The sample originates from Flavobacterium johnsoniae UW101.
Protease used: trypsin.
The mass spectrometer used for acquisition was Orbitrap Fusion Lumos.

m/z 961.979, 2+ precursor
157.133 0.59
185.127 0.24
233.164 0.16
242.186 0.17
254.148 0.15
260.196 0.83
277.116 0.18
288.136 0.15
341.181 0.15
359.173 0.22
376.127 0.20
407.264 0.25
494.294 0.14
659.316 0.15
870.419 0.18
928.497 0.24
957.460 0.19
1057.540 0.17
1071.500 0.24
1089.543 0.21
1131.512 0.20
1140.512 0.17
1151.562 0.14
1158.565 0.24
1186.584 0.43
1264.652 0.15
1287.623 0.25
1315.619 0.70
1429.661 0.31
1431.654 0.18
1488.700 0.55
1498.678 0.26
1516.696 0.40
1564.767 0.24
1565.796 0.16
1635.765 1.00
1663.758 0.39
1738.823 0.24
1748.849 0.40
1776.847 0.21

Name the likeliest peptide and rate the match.
* ALC(pam)SNVIREEENSFLK - good

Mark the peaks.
{"a14": 1635.765, "y2": 260.196, "b11": 1315.619, "a2": 157.133, "a13": 1488.700, "b10": 1186.584, "b13": 1516.696, "a15": 1748.849, "b14": 1663.758, "b12": 1429.661, "b13-H2O": 1498.678, "a11": 1287.623, "y3": 407.264, "b2": 185.127, "y14": 1738.823, "b8": 928.497, "y13": 1564.767, "b3": 359.173, "b15": 1776.847, "internal C(pam)SN": 376.127, "y2-H2O": 242.186, "b9": 1057.540, "b6": 659.316, "y10": 1264.652, "internal LC(pam)": 288.136, "y9": 1151.562, "y4": 494.294}

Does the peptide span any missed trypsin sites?
Number missed: 1, directly after R8.

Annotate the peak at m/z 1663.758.
That peak, m/z 1663.758, is b14: the first 14 residues (ALCSNVIREEENSF), charge 1+.